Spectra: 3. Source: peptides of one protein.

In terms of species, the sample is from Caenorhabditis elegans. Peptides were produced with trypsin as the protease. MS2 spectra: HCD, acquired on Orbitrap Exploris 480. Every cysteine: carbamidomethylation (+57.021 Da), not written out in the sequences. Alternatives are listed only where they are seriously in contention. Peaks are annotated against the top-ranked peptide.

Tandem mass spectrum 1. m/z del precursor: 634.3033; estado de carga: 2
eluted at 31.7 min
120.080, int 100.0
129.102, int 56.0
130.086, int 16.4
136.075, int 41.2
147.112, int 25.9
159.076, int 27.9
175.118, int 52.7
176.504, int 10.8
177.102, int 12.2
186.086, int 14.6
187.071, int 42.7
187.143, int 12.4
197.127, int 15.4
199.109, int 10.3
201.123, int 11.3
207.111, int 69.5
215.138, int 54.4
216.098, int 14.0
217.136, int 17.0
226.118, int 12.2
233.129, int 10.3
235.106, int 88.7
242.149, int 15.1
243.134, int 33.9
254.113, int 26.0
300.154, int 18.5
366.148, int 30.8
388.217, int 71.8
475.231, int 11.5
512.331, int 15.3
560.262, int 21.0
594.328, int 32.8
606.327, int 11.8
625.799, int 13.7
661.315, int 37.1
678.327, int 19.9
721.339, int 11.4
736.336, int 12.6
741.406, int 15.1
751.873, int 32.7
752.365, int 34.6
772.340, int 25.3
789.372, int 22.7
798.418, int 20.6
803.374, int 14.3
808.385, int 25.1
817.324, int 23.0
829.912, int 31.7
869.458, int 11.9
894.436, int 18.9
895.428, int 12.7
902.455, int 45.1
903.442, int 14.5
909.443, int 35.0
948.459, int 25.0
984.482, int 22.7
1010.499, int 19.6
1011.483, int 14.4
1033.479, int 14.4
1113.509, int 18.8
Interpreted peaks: [(147.112, "y1 +K"), (388.217, "y4 +PSG"), (560.262, "y6 +GD"), (661.315, "y7 +T"), (789.372, "y8 +Q"), (902.455, "y9 +I"), (1033.479, "y10 +M"), (235.106, "b2 +SF"), (366.148, "b3 +M"), (129.102, "y1-H2O"), (130.086, "y1-NH3"), (772.340, "y8-NH3"), (207.111, "a2"), (120.080, "Imm-F")]
Ranking:
* SFMIQTGDPSGK 0.99

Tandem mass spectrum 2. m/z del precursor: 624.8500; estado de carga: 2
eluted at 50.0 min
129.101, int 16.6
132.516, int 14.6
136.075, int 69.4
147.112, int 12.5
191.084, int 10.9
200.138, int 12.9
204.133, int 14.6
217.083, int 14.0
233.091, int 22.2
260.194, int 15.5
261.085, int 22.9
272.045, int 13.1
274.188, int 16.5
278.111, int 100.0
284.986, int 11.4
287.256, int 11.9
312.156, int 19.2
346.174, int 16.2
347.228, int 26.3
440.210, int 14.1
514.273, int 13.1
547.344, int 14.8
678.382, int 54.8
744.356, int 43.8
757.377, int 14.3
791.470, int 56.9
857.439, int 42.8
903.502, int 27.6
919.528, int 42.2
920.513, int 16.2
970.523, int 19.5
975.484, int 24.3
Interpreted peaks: [(147.112, "y1 +K"), (260.194, "y2 +L"), (347.228, "y3 +S"), (547.344, "y5 +SI"), (678.382, "y6 +M"), (791.470, "y7 +I"), (919.528, "y8 +Q"), (217.083, "b2 +ES"), (129.101, "y1-H2O"), (312.156, "b3-H2O"), (440.210, "b4-H2O")]
Ranking:
* ESIQIMSISLK 0.99

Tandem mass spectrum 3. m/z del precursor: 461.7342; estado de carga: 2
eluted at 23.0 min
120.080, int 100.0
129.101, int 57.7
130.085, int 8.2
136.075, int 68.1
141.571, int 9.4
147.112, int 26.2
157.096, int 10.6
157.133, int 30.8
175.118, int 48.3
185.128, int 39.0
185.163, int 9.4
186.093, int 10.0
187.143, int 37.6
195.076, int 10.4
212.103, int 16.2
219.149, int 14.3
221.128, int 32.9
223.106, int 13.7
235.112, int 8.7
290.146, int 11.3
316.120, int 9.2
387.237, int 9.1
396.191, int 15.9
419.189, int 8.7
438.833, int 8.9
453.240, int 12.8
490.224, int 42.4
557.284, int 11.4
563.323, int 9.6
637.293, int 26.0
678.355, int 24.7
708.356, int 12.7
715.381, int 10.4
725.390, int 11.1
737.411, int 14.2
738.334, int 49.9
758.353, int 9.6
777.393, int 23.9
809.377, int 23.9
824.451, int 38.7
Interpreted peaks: [(175.118, "y1 +R"), (290.146, "y2 +D"), (419.189, "y3 +E"), (490.224, "y4 +A"), (637.293, "y5 +F"), (738.334, "y6 +T"), (809.377, "y7 +A"), (185.128, "b2 +LA"), (396.191, "y7-H2O++"), (157.133, "a2"), (120.080, "Imm-F")]
Ranking:
* LATFAEDR 0.99

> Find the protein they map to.
peptidylprolyl isomerase (cyn-15, Q9U1Q3).

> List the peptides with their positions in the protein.
LATFAEDR (262-269), SFMIQTGDPSGK (521-532), ESIQIMSISLK (619-629).

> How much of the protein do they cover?
5% of the protein: 31 of 629 residues.